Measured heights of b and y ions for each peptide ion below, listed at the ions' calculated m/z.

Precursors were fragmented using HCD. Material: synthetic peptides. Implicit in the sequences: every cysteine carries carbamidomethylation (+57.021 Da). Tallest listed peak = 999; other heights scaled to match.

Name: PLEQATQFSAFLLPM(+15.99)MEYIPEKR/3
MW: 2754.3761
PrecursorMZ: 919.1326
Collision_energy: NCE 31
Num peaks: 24
175.119 333 y1
211.144 223 b2
303.214 185 y2
340.187 168 b3
468.245 74 b4
529.309 453 y4
539.282 113 b5
640.330 78 b6
642.393 149 y5
655.318 999 y10 2+
711.860 70 y11 2+
768.389 172 b7
768.402 172 y12 2+
805.457 160 y6
841.936 82 y13 2+
915.457 129 b8
934.499 187 y7
1002.489 94 b9
1065.540 317 y8
1073.526 325 b10
1220.595 265 b11
1309.628 814 y10
1333.679 145 b12
1446.763 109 b13

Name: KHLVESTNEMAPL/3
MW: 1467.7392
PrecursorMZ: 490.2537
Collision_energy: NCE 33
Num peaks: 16
132.102 478 y1
229.155 999 y2
266.161 28 b2
300.192 28 y3
379.245 36 b3
455.243 61 b8 2+
478.314 41 b4
519.764 232 b9 2+
585.285 37 b10 2+
607.356 32 b5
620.803 15 b11 2+
694.388 12 b6
795.436 23 b7
909.479 43 b8
1038.521 104 b9
1169.562 10 b10

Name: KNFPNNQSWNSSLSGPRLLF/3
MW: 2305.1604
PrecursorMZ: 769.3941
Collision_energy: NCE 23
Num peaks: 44
166.086 233 y1
243.145 40 b2
279.170 58 y2
323.208 19 y5 2+
358.180 11 b6 2+
390.214 230 b3
395.235 39 y7 2+
422.209 37 b7 2+
451.777 39 y8 2+
465.725 72 b8 2+
487.266 13 b4
495.293 21 y9 2+
558.765 57 b9 2+
595.830 29 y11 2+
601.309 37 b5
615.786 99 b10 2+
645.408 183 y5
659.302 234 b11 2+
688.870 48 y12 2+
702.430 472 y6
702.818 116 b12 2+
715.352 47 b6
732.386 47 y13 2+
759.360 124 b13 2+
789.462 999 y7
802.876 85 b14 2+
831.387 40 b15 2+
843.411 114 b7
902.546 298 y8
910.458 16 y16 2+
930.443 126 b8
957.964 50 b17 2+
958.984 144 y17 2+
989.578 257 y9
1014.506 138 b18 2+
1032.519 32 y18 2+
1071.048 181 b19 2+
1076.610 155 y10
1116.522 78 b9
1190.653 98 y11
1230.565 33 b10
1317.597 23 b11
1376.732 20 y12
1404.629 19 b12

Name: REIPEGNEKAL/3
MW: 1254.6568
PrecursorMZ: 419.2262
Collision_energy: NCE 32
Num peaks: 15
132.102 194 y1
203.139 50 y2
248.648 19 b4 2+
286.151 257 b2
331.234 56 y3
399.235 999 b3
429.222 21 y8 2+
460.277 40 y4
527.270 94 b9 2+
562.788 51 b10 2+
574.320 22 y5
625.330 66 b5
631.341 72 y6
682.352 45 b6
760.384 34 y7

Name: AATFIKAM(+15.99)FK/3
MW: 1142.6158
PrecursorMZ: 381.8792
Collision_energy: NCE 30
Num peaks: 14
143.081 513 b2
147.113 208 y1
244.129 32 b3
294.181 211 y2
320.678 151 y5 2+
377.220 442 y6 2+
441.217 173 y3
450.754 460 y7 2+
501.278 389 y8 2+
512.254 788 y4
536.797 159 y9 2+
640.349 999 y5
753.433 635 y6
900.501 156 y7

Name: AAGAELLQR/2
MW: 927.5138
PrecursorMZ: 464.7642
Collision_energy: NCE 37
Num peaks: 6
143.081 44 b2
175.119 210 y1
200.103 999 b3
365.216 122 y6 2+
729.425 739 y6
857.484 190 y8

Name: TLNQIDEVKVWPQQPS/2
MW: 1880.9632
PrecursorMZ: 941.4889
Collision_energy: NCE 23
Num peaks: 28
106.050 15 y1
203.103 604 y2
215.139 47 b2
329.182 48 b3
331.161 132 y3
457.241 153 b4
459.220 26 y4
556.273 999 y5
570.325 169 b5
685.352 44 b6
742.352 217 y6
776.412 86 b13 2+
814.394 57 b7
834.423 40 y14 2+
840.441 458 b14 2+
841.420 31 y7
888.968 34 b15 2+
913.463 171 b8
969.515 208 y8
1041.557 30 b9
1068.584 65 y9
1140.626 241 b10
1197.626 35 y10
1312.653 265 y11
1326.705 660 b11
1425.737 81 y12
1551.817 67 b13
1679.875 153 b14

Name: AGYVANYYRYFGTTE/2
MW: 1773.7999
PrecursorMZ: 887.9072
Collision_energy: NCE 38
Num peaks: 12
129.066 52 b2
148.060 396 y1
249.108 479 y2
292.129 999 b3
391.198 156 b4
873.410 162 y7
1036.473 432 y8
1058.505 149 b9
1199.537 335 y9
1313.580 370 y10
1384.617 623 y11
1483.685 107 y12

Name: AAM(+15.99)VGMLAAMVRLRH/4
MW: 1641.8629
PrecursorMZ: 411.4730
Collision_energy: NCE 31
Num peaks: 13
143.081 57 b2
156.077 759 y1
290.117 67 b3
312.178 117 y2
389.185 45 b4
406.240 96 y6 2+
441.758 390 y7 2+
446.207 233 b5
477.277 999 y8 2+
533.819 411 y9 2+
577.247 115 b6
599.339 62 y10 2+
627.850 42 y11 2+

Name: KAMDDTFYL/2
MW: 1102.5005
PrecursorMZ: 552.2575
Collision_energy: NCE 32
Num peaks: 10
132.102 555 y1
200.139 29 b2
295.165 487 y2
331.180 29 b3
446.207 103 b4
561.234 111 b5
662.281 316 b6
773.335 55 y6
809.350 999 b7
972.413 240 b8

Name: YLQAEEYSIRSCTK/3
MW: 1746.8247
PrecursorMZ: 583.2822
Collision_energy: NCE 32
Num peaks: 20
147.113 149 y1
248.160 108 y2
277.155 310 b2
405.213 90 b3
408.191 28 y3
426.224 75 y7 2+
495.223 78 y4
507.755 265 y8 2+
572.277 292 y9 2+
636.798 384 y10 2+
651.324 152 y5
672.317 999 y11 2+
736.346 773 y12 2+
764.408 104 y6
792.888 196 y13 2+
851.440 330 y7
1014.504 264 y8
1143.546 167 y9
1272.589 145 y10
1343.626 73 y11

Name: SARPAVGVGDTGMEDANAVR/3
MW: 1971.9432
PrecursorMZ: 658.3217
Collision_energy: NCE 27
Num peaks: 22
159.076 92 b2
175.119 170 y1
274.187 147 y2
315.178 146 b3
345.224 147 y3
459.267 171 y4
483.267 118 b5
506.265 296 b11 2+
530.305 211 y5
534.775 169 b12 2+
582.336 162 b6
639.357 423 b7
645.331 568 y6
738.426 430 b8
774.374 999 y7
781.367 118 y16 2+
795.447 176 b9
905.415 316 y8
910.474 356 b10
962.436 618 y9
1011.522 162 b11
1068.543 250 b12